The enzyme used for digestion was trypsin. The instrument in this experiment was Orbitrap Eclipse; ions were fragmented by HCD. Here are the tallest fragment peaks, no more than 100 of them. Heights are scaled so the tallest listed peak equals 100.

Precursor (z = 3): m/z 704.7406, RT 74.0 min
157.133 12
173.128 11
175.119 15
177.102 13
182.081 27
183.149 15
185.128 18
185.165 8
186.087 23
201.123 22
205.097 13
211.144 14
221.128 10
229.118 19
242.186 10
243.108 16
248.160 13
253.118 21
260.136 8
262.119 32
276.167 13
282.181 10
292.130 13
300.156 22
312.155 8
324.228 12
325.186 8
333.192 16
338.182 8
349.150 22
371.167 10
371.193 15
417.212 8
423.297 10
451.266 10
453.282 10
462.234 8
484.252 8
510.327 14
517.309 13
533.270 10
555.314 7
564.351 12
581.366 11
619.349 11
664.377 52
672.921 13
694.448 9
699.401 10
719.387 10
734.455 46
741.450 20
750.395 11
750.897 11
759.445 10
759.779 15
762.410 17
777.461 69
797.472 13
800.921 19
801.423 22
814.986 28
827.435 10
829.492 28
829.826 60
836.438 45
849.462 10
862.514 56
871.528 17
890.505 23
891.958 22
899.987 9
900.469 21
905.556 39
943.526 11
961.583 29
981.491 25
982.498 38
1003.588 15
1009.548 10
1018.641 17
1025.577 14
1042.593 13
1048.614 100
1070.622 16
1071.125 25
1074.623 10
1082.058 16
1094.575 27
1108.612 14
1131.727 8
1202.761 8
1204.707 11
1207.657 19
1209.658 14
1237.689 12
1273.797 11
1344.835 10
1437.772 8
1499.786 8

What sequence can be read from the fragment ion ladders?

Precursor m/z 704.7406 at 3+ works out to 2111.200 Da neutral mass.

The y-ion series, read from the C-terminus, with a start of 19.018 (water plus a proton):
y1 175.119: +156.101 = R
y2 276.167: +101.048 = T
y4 517.309: +241.142 = a gap, perhaps L/I + Q
y5 664.377: +147.068 = F
y6 777.461: +113.084 = L/I
y7 905.556: +128.095 = K
y8 1018.641: +113.085 = L/I
y9 1131.727: +113.086 = L/I
y10 1202.761: +71.034 = A
y11 1273.797: +71.036 = A
y12 1344.835: +71.038 = A
Final y -> MH+: 767.37 = an unassigned stretch

b series from the N-terminal end, starting value H+ (1.007):
b ion 243.108: +242.101 = a gap, perhaps N + Q
b ion 371.167: +128.059 = Q
b ion 484.252: +113.085 = L/I
b ion 981.491: +497.239 = an unassigned stretch
b ion 1094.575: +113.084 = L/I
b ion 1207.657: +113.082 = L/I

Joining the ladders at b 484.252 and y 1344.835: 284.13 = a gap, perhaps F + H

From these steps alone: (242.101 Da)QL(284.13 Da)AAALLKLF(241.142 Da)TR. Each L may be isoleucine.

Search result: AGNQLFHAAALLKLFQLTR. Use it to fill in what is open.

242.101 Da is AGN, whose residues add up to 242.102.
284.13 Da is FH, whose residues add up to 284.127.
241.142 Da is QL, whose residues add up to 241.143.
Its calculated mass is 2111.200 Da, and the precursor gives 2111.200.

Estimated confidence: 0.99
Fragment annotation:
- 175.119: y1
- 243.108: b3
- 276.167: y2
- 371.167: b4
- 453.282: y7^2+
- 484.252: b5
- 517.309: y4
- 664.377: y5
- 672.921: y12^2+
- 741.450: y13^2+
- 759.445: y6-18
- 777.461: y6
- 814.986: y14^2+
- 862.514: y15-18^2+
- 871.528: y15^2+
- 905.556: y7
- 981.491: b10
- 1018.641: y8
- 1094.575: b11
- 1131.727: y9
- 1202.761: y10
- 1207.657: b12
- 1273.797: y11
- 1344.835: y12
Likely interfering peptide: AALDLAVSLYQATFDYAIKTKQETR, charge 4, m/z 704.88; its peaks: b4 371.193, y4 533.270, b6 555.314, y6 762.410, y7 890.505, y8 1003.588, y9 1074.623, y10 1237.689, y12 1499.786